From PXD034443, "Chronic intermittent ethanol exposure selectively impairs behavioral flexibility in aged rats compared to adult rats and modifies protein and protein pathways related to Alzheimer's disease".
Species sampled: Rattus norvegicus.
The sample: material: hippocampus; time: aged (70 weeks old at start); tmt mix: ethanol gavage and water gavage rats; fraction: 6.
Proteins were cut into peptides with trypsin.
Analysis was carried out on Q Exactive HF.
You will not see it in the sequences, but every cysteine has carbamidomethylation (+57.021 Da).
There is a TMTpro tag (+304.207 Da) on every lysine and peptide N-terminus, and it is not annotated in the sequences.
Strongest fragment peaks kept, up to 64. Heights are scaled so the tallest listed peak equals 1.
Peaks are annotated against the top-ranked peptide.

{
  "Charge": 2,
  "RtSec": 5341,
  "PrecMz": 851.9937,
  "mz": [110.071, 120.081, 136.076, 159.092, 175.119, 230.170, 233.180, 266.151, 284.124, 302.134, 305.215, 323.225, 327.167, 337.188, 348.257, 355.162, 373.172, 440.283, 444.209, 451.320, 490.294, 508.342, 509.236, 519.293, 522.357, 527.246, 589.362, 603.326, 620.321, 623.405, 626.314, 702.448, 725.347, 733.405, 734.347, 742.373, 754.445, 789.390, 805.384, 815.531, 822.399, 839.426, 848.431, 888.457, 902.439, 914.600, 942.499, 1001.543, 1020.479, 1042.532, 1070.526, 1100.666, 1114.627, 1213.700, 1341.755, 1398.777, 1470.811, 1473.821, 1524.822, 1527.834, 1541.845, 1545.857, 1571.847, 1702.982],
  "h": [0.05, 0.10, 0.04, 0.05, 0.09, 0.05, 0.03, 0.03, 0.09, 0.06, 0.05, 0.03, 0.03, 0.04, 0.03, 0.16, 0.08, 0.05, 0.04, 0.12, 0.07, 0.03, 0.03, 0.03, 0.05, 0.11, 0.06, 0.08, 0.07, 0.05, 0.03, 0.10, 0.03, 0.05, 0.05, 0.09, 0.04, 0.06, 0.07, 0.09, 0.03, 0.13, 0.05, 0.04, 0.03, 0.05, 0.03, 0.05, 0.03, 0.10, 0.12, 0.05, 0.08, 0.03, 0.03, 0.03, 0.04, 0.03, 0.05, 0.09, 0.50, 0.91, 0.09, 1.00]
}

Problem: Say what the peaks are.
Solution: 175.119 y1 +R, 603.326 y4 +LWE, 789.390 y6 +GE, 888.457 y7 +V, 1001.543 y8 +L, 1114.627 y9 +L, 1213.700 y10 +V, 1341.755 y11 +Q, 490.294 b2 +GQ, 589.362 b3 +V, 702.448 b4 +L, 815.531 b5 +L, 914.600 b6 +V, 1100.666 b8 +GE, 1702.982 prec, 159.092 imm(W), 305.215 tag ion

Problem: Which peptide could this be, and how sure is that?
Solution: GQVLLVGELWER
Match confidence: 99%

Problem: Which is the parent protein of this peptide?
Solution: Similar to human chromosome 2 open reading frame 72 (C9h2orf72, D4A6R4), residues 31 to 42.

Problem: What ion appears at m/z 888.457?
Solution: m/z 888.457: y7, the last 7 residues (VGELWER), charge 1+.

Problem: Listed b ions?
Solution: b2, b3, b4, b5, b6 and b8.